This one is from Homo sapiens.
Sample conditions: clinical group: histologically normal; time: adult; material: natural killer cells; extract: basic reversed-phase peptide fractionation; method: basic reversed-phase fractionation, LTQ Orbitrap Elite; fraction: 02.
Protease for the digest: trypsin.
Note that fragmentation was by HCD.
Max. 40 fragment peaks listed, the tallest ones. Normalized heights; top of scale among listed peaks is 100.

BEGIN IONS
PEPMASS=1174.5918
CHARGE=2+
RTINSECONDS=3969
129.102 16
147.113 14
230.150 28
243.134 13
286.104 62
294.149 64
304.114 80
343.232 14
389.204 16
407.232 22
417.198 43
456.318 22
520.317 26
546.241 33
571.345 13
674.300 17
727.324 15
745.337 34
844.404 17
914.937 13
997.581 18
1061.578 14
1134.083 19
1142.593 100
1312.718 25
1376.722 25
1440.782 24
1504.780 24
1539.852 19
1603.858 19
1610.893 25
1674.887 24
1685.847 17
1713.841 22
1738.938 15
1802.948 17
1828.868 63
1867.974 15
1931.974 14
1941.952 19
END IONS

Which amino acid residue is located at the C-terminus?
Lysine, K.

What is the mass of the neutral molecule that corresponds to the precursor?
That works out to 2347.169 Da: (m/z − 1.00728) × 2.

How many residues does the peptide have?
The peptide is 21 residues long.

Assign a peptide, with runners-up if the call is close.
SSEIEQAVQSLDRNGVDLLM[+15.9949]K
Certainty: 0.99
Alternatives: none

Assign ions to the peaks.
  129.102 y1-H2O
  147.113 y1
  230.150 y2-CH4SO
  243.134 internal-EI
  286.104 b3-H2O
  294.149 y2
  304.114 b3
  343.232 y3-CH4SO
  389.204 a4
  407.232 y3
  417.198 b4
  456.318 y4-CH4SO
  520.317 y4
  546.241 b5
  571.345 y5-CH4SO
  674.300 b6
  727.324 b7-H2O
  745.337 b7
  844.404 b8
  914.937 b17++
  997.581 y9-CH4SO
  1061.578 y9
  1142.593 prec-CH4SO++
  1312.718 y12-CH4SO
  1376.722 y12
  1440.782 y13-CH4SO
  1504.780 y13
  1539.852 y14-CH4SO
  1603.858 y14
  1610.893 y15-CH4SO
  1674.887 y15
  1685.847 a16
  1713.841 b16
  1738.938 y16-CH4SO
  1802.948 y16
  1828.868 b17
  1931.974 y17
  1941.952 b18

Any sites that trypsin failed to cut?
1, located after R13.

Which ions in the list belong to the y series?
y1, y2, y3, y4, y9, y12, y13, y14, y15, y16 and y17.

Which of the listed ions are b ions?
b3, b4, b5, b6, b7, b8, b16, b17 and b18.

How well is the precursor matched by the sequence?
From the calculated m/z, 1174.5917, an error of 0.0 ppm follows.